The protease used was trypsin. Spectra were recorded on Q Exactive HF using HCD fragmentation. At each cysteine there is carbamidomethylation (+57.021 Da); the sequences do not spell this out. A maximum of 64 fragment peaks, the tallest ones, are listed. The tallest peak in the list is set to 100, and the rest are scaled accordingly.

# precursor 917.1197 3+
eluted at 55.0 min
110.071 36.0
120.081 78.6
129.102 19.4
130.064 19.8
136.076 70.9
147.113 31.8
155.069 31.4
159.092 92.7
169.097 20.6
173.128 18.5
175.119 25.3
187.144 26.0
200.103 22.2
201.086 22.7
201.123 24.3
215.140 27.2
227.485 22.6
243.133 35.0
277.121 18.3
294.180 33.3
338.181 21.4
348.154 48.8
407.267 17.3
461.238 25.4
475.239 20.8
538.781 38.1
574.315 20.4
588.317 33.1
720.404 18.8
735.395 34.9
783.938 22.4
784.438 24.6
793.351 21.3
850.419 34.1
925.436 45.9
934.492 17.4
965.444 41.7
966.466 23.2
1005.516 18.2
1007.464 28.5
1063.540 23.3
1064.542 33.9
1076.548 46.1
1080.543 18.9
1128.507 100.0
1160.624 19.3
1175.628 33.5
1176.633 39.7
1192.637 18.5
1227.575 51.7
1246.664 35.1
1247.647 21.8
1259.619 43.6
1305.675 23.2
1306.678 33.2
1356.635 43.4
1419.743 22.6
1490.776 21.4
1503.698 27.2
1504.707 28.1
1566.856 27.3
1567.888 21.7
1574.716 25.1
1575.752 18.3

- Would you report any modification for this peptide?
  No, none to report.

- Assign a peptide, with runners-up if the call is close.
  LELVHQGPMAVAFEVYDDFLHYR - 99%

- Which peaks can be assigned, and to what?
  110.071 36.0 imm(H)
120.081 78.6 imm(F)
129.102 19.4 ?
130.064 19.8 ?
136.076 70.9 imm(Y)
147.113 31.8 ?
155.069 31.4 ?
159.092 92.7 ?
169.097 20.6 ?
173.128 18.5 ?
175.119 25.3 y1+
187.144 26.0 ?
200.103 22.2 ?
201.086 22.7 ?
201.123 24.3 ?
215.140 27.2 a2+
227.485 22.6 ?
243.133 35.0 b2+
277.121 18.3 ?
294.180 33.3 ?
338.181 21.4 y2+
348.154 48.8 internal AFE
407.267 17.3 ?
461.238 25.4 ?
475.239 20.8 y3+
538.781 38.1 b10++
574.315 20.4 ?
588.317 33.1 y4+
720.404 18.8 b6+
735.395 34.9 y5+
783.938 22.4 ?
784.438 24.6 ?
793.351 21.3 ?
850.419 34.1 y6+
925.436 45.9 ?
934.492 17.4 ?
965.444 41.7 y7+
966.466 23.2 ?
1005.516 18.2 b9+
1007.464 28.5 ?
1063.540 23.3 ?
1064.542 33.9 ?
1076.548 46.1 b10+
1080.543 18.9 ?
1128.507 100.0 y8+
1160.624 19.3 ?
1175.628 33.5 b11+
1176.633 39.7 b11+ iso1
1192.637 18.5 ?
1227.575 51.7 y9+
1246.664 35.1 b12+
1247.647 21.8 ?
1259.619 43.6 ?
1305.675 23.2 ?
1306.678 33.2 ?
1356.635 43.4 y10+
1419.743 22.6 ?
1490.776 21.4 ?
1503.698 27.2 y11+
1504.707 28.1 y11+ iso1
1566.856 27.3 ?
1567.888 21.7 ?
1574.716 25.1 y12+
1575.752 18.3 ?

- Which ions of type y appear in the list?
  y1, y2, y3, y4, y5, y6, y7, y8, y9, y10, y11 and y12.

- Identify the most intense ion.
  m/z 1128.507 is y8+: the last 8 residues (YDDFLHYR), charge 1+.

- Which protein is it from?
  Dipeptidyl peptidase 1 (CTSC, Q3ZCJ8), residues 362 to 384; number of other genes with the same peptide: 1.

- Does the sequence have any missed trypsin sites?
  No.